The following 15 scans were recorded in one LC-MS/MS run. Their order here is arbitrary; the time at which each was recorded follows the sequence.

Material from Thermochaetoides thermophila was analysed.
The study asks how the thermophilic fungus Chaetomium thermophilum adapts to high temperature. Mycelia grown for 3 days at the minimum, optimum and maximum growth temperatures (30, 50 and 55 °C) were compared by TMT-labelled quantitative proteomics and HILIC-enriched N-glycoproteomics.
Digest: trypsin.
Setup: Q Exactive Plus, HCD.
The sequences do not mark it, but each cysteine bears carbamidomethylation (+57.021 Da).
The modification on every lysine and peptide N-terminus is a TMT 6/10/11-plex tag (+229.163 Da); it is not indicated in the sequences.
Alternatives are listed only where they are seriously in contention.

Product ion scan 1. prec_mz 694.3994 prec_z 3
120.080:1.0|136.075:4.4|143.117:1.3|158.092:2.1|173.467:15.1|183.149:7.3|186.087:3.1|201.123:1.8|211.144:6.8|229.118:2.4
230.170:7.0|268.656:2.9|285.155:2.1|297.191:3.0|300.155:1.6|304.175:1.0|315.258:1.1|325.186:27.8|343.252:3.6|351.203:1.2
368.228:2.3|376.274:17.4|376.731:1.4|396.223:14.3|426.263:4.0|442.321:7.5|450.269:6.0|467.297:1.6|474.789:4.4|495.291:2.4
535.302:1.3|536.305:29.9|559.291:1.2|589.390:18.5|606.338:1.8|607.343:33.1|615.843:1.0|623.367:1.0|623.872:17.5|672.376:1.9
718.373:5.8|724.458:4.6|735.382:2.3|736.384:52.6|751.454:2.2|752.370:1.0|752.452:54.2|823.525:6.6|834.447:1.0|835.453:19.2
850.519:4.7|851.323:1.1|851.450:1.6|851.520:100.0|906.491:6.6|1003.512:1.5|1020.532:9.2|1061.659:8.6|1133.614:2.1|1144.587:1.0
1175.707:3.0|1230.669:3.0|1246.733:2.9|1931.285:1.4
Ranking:
1. LVFYVPLNAVEACK, confident
Matched peaks: 120.080 = imm. F; 136.075 = imm. Y; 158.092 = internal-NA-CO; 183.149 = internal-PL-CO; 186.087 = internal-NA; 201.123 = internal-VE-CO; 211.144 = internal-PL; 229.118 = internal-VE; 230.170 = whole tag; 268.656 = y2++; 285.155 = internal-NAV; 300.155 = internal-AVE; 304.175 = y3++; 315.258 = a1; 325.186 = internal-PLN; 343.252 = b1; 376.274 = y1; 396.223 = internal-PLNA; 442.321 = b2; 495.291 = internal-PLNAV; 536.305 = y2; 589.390 = b3; 607.343 = y3; 615.843 = y9++; 718.373 = y4-H2O; 724.458 = a4; 736.384 = y4; 752.452 = b4; 823.525 = a5; 835.453 = y5; 851.520 = b5; 906.491 = y6; 1003.512 = y7-NH3; 1020.532 = y7; 1061.659 = b7; 1133.614 = y8; 1175.707 = b8; 1230.669 = y9; 1246.733 = b9
Retention time: 33.8 min

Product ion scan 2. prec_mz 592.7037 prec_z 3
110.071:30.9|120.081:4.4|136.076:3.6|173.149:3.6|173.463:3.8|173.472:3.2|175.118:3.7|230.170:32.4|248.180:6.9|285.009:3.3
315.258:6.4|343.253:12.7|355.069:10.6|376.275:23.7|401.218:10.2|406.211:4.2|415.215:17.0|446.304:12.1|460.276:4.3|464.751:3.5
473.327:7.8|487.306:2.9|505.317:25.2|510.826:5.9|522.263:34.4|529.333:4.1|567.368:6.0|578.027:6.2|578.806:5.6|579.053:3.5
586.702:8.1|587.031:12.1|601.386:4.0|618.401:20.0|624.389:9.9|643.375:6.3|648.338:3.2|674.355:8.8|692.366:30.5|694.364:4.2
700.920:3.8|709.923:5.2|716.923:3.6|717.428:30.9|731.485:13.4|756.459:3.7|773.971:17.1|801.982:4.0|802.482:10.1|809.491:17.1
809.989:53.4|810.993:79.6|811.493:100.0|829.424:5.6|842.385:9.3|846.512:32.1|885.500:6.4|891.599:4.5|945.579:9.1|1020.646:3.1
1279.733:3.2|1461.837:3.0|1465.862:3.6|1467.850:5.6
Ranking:
1. LWNLETGKK, confident
Matched peaks: 230.170 = whole tag; 315.258 = a1; 343.253 = b1; 376.275 = y1; 446.304 = y4++; 510.826 = y5++; 529.333 = b2; 567.368 = y6++; 586.702 = parent-H2O+++; 587.031 = parent-NH3+++; 624.389 = y7++; 643.375 = b3; 700.920 = b8++; 717.428 = y8++; 756.459 = b4; 885.500 = b5; 891.599 = y4; 1020.646 = y5
Likely interfering peptide: MVMTHVDLIEK, charge 3, m/z 592.01; its peaks: 460.276 = b2; 505.317 = y2; 618.401 = y3; 692.366 = b4; 731.485 = y4; 829.424 = b5; 846.512 = y5; 945.579 = y6
Retention time: 23.7 min

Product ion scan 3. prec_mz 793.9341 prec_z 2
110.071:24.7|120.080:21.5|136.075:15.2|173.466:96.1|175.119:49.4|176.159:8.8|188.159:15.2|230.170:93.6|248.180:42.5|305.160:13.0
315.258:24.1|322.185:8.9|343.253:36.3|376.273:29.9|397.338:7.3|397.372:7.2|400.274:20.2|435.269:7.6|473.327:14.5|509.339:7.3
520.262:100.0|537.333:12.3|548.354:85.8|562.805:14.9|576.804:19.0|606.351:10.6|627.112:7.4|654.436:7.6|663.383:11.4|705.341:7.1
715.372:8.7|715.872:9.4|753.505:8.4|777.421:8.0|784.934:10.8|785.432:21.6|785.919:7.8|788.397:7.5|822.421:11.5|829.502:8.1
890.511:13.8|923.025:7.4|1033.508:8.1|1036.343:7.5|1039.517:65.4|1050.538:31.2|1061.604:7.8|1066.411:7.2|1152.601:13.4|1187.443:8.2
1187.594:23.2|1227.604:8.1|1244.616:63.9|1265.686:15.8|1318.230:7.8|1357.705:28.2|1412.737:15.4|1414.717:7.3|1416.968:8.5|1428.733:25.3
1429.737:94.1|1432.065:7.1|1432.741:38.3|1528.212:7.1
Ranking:
1. IGHCLNDLLFR, confident
Matched peaks: 110.071 = imm. H; 120.080 = imm. F; 175.119 = y1; 230.170 = whole tag; 305.160 = y2-NH3; 315.258 = a1; 322.185 = y2; 343.253 = b1; 400.274 = b2; 435.269 = y3; 509.339 = a3; 520.262 = b7++; 537.333 = b3; 548.354 = y4; 576.804 = b8++; 663.383 = y5; 777.421 = y6; 784.934 = parent-H2O++; 890.511 = y7; 1033.508 = y8-NH3; 1039.517 = b7; 1050.538 = y8; 1152.601 = b8; 1187.594 = y9; 1244.616 = y10; 1265.686 = b9
Retention time: 27.4 min

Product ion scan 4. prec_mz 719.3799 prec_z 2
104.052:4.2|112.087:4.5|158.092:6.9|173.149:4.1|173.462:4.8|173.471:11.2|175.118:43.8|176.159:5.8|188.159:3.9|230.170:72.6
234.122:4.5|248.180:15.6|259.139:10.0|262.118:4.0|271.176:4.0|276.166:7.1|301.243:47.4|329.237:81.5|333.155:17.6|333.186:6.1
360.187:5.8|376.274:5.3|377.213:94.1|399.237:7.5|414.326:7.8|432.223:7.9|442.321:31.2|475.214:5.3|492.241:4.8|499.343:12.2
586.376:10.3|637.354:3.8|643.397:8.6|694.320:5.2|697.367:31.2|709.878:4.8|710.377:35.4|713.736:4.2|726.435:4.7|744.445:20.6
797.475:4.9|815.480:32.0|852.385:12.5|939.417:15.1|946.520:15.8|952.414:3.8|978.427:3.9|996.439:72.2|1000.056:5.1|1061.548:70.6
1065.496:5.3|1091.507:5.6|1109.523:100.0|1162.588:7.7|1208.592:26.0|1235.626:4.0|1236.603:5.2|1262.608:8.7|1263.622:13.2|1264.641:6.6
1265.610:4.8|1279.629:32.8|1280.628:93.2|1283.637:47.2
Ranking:
1. VIGSGTAMDTTR, confident
Matched peaks: 104.052 = imm. M; 112.087 = imm. R-NH3; 158.092 = y1-NH3; 175.118 = y1; 230.170 = whole tag; 259.139 = y2-NH3; 276.166 = y2; 301.243 = a1; 329.237 = b1; 360.187 = y3-NH3; 377.213 = y3; 414.326 = a2; 442.321 = b2; 475.214 = y4-NH3; 492.241 = y4; 499.343 = b3; 586.376 = b4; 643.397 = b5; 694.320 = y6; 710.377 = parent-H2O++; 726.435 = b6-H2O; 744.445 = b6; 797.475 = b7-H2O; 815.480 = b7; 852.385 = y8; 939.417 = y9; 946.520 = b8; 978.427 = y10-H2O; 996.439 = y10; 1061.548 = b9; 1091.507 = y11-H2O; 1109.523 = y11; 1162.588 = b10
Retention time: 15.3 min

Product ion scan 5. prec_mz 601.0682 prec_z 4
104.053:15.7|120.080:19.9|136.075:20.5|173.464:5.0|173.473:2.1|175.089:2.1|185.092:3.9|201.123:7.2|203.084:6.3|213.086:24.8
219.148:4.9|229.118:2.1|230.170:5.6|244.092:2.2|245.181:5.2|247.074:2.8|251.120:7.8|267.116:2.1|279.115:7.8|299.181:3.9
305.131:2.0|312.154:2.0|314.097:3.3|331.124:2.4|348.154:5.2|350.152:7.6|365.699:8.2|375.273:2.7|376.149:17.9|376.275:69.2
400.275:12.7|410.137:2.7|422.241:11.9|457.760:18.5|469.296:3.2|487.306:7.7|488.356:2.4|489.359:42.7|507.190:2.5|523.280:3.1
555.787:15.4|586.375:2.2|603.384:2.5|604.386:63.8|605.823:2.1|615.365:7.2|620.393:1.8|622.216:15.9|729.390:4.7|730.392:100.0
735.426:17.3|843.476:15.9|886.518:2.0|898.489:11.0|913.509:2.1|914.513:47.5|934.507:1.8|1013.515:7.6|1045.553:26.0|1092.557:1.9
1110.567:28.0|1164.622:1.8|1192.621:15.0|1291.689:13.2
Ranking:
1. GISQDLAMFVPDYMDIK, confident
Matched peaks: 104.053 = imm. M; 120.080 = imm. F; 136.075 = imm. Y; 175.089 = internal-AM-CO; 185.092 = internal-PD-CO; 201.123 = internal-IS; 203.084 = internal-AM; 213.086 = internal-PD; 229.118 = internal-DL; 230.170 = whole tag; 244.092 = internal-QD; 245.181 = y2++; 247.074 = internal-MD; 251.120 = internal-MF-CO; 279.115 = internal-MF; 312.154 = internal-VPD; 331.124 = internal-SQD; 350.152 = internal-AMF; 376.149 = internal-PDY; 376.275 = y1; 400.275 = b2; 410.137 = internal-DYM; 469.296 = b3-H2O; 487.306 = b3; 489.359 = y2; 507.190 = internal-PDYM; 555.787 = y7++; 586.375 = y3-H2O; 604.386 = y3; 615.365 = b4; 622.216 = internal-PDYMD; 730.392 = b5; 735.426 = y4; 843.476 = b6; 886.518 = a7; 898.489 = y5; 914.513 = b7; 1013.515 = y6; 1045.553 = b8; 1092.557 = y7-H2O; 1110.567 = y7; 1164.622 = a9; 1192.621 = b9; 1291.689 = b10
Retention time: 35.5 min

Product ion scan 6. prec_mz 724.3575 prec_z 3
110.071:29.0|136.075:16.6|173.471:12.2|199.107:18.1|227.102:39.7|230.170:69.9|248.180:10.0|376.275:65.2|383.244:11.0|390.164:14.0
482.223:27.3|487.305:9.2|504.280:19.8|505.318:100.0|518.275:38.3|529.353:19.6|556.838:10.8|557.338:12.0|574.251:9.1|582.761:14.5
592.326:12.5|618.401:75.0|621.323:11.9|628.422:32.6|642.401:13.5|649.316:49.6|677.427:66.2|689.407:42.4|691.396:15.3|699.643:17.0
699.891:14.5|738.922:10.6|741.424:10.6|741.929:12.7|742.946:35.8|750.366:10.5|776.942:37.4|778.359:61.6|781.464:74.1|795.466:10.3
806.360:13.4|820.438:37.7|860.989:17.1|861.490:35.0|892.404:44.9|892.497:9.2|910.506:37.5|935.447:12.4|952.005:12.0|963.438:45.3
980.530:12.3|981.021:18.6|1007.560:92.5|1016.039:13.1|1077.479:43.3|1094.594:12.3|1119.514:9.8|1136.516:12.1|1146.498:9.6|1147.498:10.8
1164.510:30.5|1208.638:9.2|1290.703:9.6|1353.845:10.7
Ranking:
1. SSNMENANSPEYLEK, confident
Matched peaks: 136.075 = imm. Y; 199.107 = internal-PE-CO; 227.102 = internal-PE; 230.170 = whole tag; 376.275 = y1; 390.164 = internal-PEY; 487.305 = y2-H2O; 504.280 = y6++; 505.318 = y2; 518.275 = b3; 618.401 = y3; 621.323 = a4; 649.316 = b4; 750.366 = a5; 778.359 = b5; 781.464 = y4; 892.404 = b6; 892.497 = y5-H2O; 910.506 = y5; 935.447 = a7; 963.438 = b7; 1007.560 = y6; 1077.479 = b8; 1094.594 = y7; 1136.516 = a9; 1146.498 = b9-H2O; 1147.498 = b9-H2O isotope; 1164.510 = b9; 1208.638 = y8
Likely interfering peptide: AQYVEPPLKPSEK, charge 3, m/z 725.10; its peaks: 592.326 = b3; 691.396 = b4; 820.438 = b5; 1353.845 = y8
Retention time: 17.8 min

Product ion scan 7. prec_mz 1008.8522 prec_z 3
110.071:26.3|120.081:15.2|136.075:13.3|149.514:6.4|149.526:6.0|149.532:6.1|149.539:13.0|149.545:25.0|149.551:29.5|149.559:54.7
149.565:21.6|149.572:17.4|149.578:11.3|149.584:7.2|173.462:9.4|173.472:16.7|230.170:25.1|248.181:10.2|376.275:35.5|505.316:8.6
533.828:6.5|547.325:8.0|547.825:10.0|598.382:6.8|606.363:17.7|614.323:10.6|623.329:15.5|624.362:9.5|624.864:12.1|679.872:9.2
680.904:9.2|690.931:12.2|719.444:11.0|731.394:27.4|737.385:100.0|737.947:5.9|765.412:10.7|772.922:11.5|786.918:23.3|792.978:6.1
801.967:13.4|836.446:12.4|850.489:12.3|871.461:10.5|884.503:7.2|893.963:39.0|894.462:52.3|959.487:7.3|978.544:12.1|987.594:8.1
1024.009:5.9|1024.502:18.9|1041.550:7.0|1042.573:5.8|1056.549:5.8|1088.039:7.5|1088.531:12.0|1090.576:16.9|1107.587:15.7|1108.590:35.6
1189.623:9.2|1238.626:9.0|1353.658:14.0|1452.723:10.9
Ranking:
1. ECLVYLTHLDVVDMEQIMTEK, confident
Matched peaks: 110.071 = imm. H; 136.075 = imm. Y; 230.170 = whole tag; 376.275 = y1; 505.316 = y2; 606.363 = y3; 614.323 = b3-H2O; 623.329 = b8++; 679.872 = b9++; 731.394 = b4; 737.385 = b10++; 786.918 = b11++; 836.446 = b12++; 850.489 = y5; 893.963 = b13++; 894.462 = b5; 959.487 = b14++; 978.544 = y6; 1024.009 = b15++; 1088.039 = b16++; 1090.576 = b7-H2O; 1107.587 = y7; 1108.590 = b7; 1238.626 = y8; 1353.658 = y9; 1452.723 = y10
Retention time: 35.1 min

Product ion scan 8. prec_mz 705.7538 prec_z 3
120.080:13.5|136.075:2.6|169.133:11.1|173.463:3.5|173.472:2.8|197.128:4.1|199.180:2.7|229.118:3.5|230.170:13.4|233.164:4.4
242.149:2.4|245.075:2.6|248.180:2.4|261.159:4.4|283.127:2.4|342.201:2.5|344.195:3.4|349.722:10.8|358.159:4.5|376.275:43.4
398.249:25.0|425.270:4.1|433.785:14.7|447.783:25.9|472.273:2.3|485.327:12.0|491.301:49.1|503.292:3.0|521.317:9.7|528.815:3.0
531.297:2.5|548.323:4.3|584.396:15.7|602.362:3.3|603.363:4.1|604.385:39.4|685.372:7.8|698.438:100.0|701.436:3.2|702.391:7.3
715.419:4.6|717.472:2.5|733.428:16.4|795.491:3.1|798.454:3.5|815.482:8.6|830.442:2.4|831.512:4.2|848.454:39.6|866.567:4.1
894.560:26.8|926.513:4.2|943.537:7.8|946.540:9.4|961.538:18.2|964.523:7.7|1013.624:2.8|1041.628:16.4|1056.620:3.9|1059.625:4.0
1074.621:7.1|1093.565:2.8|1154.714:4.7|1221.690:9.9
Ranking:
1. VGVVNPVFLLDEIDK, confident
Matched peaks: 120.080 = imm. F; 169.133 = internal-PV-CO; 197.128 = internal-PV; 229.118 = internal-LD; 230.170 = whole tag; 233.164 = internal-FL-CO; 245.075 = internal-DE; 261.159 = internal-FL; 342.201 = internal-LLD; 344.195 = internal-PVF; 358.159 = internal-LDE; 376.275 = y1; 472.273 = y6-H2O++; 485.327 = b3; 491.301 = y2; 528.815 = y7-H2O++; 584.396 = b4; 604.385 = y3; 698.438 = b5; 715.419 = y4-H2O; 733.428 = y4; 795.491 = b6; 830.442 = y5-H2O; 848.454 = y5; 866.567 = a7; 894.560 = b7; 961.538 = y6; 1041.628 = b8; 1056.620 = y7-H2O; 1074.621 = y7; 1154.714 = b9; 1221.690 = y8
Retention time: 35.9 min

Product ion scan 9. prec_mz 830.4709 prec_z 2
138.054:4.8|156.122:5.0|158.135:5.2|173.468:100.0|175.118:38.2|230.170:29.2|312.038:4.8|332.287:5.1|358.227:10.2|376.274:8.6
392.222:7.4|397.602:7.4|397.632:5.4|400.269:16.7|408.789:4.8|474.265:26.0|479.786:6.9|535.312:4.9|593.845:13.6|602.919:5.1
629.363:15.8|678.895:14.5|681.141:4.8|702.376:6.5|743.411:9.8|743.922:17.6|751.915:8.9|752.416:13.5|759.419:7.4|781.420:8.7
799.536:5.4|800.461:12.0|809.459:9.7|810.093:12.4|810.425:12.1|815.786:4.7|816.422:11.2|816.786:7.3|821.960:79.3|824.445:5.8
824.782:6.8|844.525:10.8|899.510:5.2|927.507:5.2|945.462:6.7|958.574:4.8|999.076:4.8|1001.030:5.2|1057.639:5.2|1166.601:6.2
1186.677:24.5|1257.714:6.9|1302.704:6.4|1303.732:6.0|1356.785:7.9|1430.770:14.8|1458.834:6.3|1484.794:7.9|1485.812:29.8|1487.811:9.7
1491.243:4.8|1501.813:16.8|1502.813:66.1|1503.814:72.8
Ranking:
1. QKENVEAVER, confident
Matched peaks: 175.118 = y1; 230.170 = whole tag; 358.227 = b1; 474.265 = y4; 593.845 = b6++; 629.363 = b7++; 678.895 = b8++; 702.376 = y6; 743.411 = b9++; 816.422 = y7; 821.960 = parent-NH3++; 844.525 = b3; 945.462 = y8; 958.574 = b4; 1057.639 = b5; 1186.677 = b6; 1257.714 = b7; 1302.704 = y9; 1356.785 = b8; 1485.812 = b9
Retention time: 9.8 min

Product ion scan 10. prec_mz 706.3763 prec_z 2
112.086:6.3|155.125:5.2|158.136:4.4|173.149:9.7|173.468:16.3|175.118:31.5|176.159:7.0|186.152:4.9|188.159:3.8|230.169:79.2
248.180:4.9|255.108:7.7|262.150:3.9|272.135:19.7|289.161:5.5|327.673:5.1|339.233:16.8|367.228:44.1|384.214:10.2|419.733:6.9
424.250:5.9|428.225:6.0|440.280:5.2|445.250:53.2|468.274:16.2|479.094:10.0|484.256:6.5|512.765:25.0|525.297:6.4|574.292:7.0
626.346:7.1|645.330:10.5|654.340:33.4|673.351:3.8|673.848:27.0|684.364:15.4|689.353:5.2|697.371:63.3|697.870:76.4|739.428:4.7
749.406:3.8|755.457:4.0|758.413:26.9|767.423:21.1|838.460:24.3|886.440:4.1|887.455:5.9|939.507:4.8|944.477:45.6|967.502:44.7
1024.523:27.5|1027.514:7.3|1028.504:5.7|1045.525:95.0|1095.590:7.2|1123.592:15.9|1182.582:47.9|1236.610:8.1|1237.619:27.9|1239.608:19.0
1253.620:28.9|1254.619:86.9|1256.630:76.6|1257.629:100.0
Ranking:
1. HTGELAEGVNR, confident
Matched peaks: 112.086 = imm. R-NH3; 175.118 = y1; 230.169 = whole tag; 272.135 = y2-NH3; 289.161 = y2; 339.233 = a1; 367.228 = b1; 384.214 = b5++; 419.733 = b6++; 428.225 = y4-NH3; 440.280 = a2; 445.250 = y4; 468.274 = b2; 484.256 = b7++; 512.765 = b8++; 525.297 = b3; 574.292 = y5; 626.346 = a4; 645.330 = y6; 654.340 = b4; 697.371 = parent-H2O++; 697.870 = parent-H2O++ isotope; 739.428 = a5; 749.406 = b5-H2O; 758.413 = y7; 767.423 = b5; 838.460 = b6; 887.455 = y8; 939.507 = a7; 944.477 = y9; 967.502 = b7; 1024.523 = b8; 1027.514 = y10-H2O; 1028.504 = y10-NH3; 1045.525 = y10; 1095.590 = a9; 1123.592 = b9
Retention time: 8.5 min

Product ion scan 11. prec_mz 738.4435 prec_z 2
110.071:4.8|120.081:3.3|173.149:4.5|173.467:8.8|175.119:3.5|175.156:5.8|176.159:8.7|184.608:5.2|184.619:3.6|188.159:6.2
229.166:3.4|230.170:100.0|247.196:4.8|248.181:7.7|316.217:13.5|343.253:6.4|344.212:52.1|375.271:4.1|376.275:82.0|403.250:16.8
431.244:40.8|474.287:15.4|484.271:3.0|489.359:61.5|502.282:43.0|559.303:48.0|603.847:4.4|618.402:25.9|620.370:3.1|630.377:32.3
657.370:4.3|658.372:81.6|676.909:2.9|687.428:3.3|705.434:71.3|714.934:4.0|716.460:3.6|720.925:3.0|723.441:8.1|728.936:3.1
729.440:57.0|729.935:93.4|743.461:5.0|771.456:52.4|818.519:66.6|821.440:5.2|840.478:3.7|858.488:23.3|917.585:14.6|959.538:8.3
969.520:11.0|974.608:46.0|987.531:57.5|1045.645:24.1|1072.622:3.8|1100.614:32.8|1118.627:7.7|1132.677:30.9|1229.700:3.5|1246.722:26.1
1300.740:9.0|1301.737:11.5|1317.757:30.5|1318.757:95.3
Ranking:
1. NSAGVLSEIK, confident
Matched peaks: 230.170 = whole tag; 316.217 = a1; 344.212 = b1; 376.275 = y1; 403.250 = a2; 431.244 = b2; 474.287 = a3; 484.271 = b3-H2O; 489.359 = y2; 502.282 = b3; 559.303 = b4; 618.402 = y3; 630.377 = a5; 658.372 = b5; 687.428 = y4-H2O; 705.434 = y4; 729.440 = parent-H2O++; 729.935 = parent-NH3++; 743.461 = a6; 771.456 = b6; 818.519 = y5; 840.478 = b7-H2O; 858.488 = b7; 917.585 = y6; 959.538 = a8; 969.520 = b8-H2O; 974.608 = y7; 987.531 = b8; 1045.645 = y8; 1072.622 = a9; 1100.614 = b9; 1132.677 = y9
Retention time: 21.8 min

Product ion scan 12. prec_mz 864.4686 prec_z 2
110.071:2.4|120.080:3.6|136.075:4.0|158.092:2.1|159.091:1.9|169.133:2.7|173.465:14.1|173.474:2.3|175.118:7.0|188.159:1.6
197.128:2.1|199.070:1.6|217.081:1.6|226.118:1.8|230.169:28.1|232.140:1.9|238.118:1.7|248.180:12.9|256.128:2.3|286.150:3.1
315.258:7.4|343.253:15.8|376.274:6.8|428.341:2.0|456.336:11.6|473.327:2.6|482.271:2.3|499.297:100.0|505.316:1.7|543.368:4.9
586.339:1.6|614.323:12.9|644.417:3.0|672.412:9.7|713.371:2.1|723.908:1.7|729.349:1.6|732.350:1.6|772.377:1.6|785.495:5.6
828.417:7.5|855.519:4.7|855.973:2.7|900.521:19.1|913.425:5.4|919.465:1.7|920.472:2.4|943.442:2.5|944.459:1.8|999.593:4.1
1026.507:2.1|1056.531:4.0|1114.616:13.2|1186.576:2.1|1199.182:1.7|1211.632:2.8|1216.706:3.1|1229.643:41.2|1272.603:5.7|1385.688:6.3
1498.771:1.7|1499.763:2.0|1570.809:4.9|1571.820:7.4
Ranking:
1. LLSELDVDDPVAGR, confident
Matched peaks: 158.092 = y1-NH3; 169.133 = internal-PV-CO; 175.118 = y1; 197.128 = internal-PV; 199.070 = internal-SE-H2O; 217.081 = internal-SE; 230.169 = whole tag; 232.140 = y2; 286.150 = y3-NH3; 315.258 = a1; 343.253 = b1; 428.341 = a2; 456.336 = b2; 482.271 = y5-NH3; 499.297 = y5; 543.368 = b3; 614.323 = y6; 644.417 = a4; 672.412 = b4; 729.349 = y7; 785.495 = b5; 828.417 = y8; 900.521 = b6; 943.442 = y9; 999.593 = b7; 1056.531 = y10; 1114.616 = b8; 1211.632 = b9-H2O; 1229.643 = b9; 1272.603 = y12; 1385.688 = y13
Retention time: 29.8 min

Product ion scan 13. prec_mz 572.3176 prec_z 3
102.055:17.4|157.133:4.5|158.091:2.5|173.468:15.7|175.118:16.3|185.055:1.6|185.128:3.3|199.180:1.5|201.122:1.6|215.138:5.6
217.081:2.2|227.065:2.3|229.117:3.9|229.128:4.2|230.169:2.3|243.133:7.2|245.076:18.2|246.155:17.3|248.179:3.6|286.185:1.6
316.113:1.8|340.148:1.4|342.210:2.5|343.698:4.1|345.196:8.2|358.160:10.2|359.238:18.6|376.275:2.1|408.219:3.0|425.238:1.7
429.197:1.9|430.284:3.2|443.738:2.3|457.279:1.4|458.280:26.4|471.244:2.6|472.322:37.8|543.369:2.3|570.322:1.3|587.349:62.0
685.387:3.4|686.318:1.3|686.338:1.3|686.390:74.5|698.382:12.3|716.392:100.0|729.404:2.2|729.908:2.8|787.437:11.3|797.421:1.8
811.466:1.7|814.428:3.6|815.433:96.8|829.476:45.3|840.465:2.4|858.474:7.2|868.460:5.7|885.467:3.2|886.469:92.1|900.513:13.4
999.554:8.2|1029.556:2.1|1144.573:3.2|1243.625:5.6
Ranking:
1. DLLDEALEDLIAR, confident
Matched peaks: 102.055 = imm. E; 157.133 = internal-AL-CO; 158.091 = y1-NH3; 175.118 = y1; 185.128 = internal-AL; 201.122 = internal-LD-CO; 215.138 = internal-LE-CO; 217.081 = internal-DE-CO; 227.065 = internal-DE-H2O; 229.117 = internal-LD; 229.128 = y2-NH3; 230.169 = whole tag; 243.133 = internal-LE; 245.076 = internal-DE; 246.155 = y2; 316.113 = internal-DEA; 340.148 = internal-LDE-H2O; 342.210 = y3-NH3; 345.196 = b1; 358.160 = internal-LDE; 359.238 = y3; 429.197 = internal-LDEA; 430.284 = a2; 458.280 = b2; 471.244 = internal-LLDE; 472.322 = y4; 543.369 = a3; 570.322 = y5-NH3; 587.349 = y5; 686.390 = b4; 698.382 = y6-H2O; 716.392 = y6; 787.437 = a5; 797.421 = b5-H2O; 811.466 = y7-H2O; 815.433 = b5; 829.476 = y7; 858.474 = a6; 868.460 = b6-H2O; 886.469 = b6; 900.513 = y8; 999.554 = b7; 1029.556 = y9; 1144.573 = y10; 1243.625 = b9
Retention time: 37.4 min

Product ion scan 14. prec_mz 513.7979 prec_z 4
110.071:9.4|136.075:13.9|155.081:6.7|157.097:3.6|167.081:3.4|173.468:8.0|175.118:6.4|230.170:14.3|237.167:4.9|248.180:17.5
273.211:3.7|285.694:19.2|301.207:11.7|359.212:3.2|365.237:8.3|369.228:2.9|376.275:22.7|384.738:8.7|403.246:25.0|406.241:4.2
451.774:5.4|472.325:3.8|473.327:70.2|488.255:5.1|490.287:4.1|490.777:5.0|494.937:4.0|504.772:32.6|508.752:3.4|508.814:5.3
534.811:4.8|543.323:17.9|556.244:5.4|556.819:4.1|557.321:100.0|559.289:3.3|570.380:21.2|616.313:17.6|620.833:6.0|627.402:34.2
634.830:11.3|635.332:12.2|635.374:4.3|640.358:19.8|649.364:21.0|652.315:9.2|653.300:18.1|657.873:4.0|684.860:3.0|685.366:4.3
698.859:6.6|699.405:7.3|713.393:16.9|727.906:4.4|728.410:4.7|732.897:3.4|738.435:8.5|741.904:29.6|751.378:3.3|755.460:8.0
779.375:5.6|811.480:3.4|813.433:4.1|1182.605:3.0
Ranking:
1. APPRPGPPNPSQGPPK, confident
Matched peaks: 155.081 = internal-PG; 230.170 = whole tag; 237.167 = y2++; 273.211 = a1; 285.694 = y3++; 301.207 = b1; 376.275 = y1; 403.246 = b6++; 451.774 = b7++; 473.327 = y2; 557.321 = b9++; 570.380 = y3; 627.402 = y4; 640.358 = b11-H2O++; 649.364 = b11++; 713.393 = b12++; 732.897 = b13-H2O++; 738.435 = y5-NH3; 741.904 = b13++; 755.460 = y5
Retention time: 11.5 min

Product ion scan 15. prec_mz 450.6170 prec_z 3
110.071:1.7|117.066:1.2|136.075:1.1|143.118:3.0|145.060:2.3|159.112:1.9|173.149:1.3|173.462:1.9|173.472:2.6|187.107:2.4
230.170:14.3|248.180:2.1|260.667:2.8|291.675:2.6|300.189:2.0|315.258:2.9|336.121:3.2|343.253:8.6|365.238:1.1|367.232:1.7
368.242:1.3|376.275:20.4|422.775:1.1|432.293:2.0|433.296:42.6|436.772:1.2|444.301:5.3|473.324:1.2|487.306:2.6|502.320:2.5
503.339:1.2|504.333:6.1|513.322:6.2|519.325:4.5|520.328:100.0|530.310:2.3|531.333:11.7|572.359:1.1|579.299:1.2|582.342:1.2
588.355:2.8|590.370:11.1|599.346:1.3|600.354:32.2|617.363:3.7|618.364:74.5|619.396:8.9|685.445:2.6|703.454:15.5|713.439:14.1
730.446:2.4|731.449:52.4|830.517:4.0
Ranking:
1. ITSSLVSGK, confident
Matched peaks: 117.066 = internal-SG-CO; 145.060 = internal-SG; 159.112 = internal-VS-CO; 187.107 = internal-VS; 230.170 = whole tag; 260.667 = y3++; 300.189 = internal-SLV; 315.258 = a1; 343.253 = b1; 376.275 = y1; 433.296 = y2; 444.301 = b2; 502.320 = y3-H2O; 503.339 = a3; 513.322 = b3-H2O; 520.328 = y3; 531.333 = b3; 590.370 = a4; 600.354 = b4-H2O; 618.364 = b4; 619.396 = y4; 703.454 = a5; 713.439 = b5-H2O; 731.449 = b5; 830.517 = b6
Retention time: 20.2 min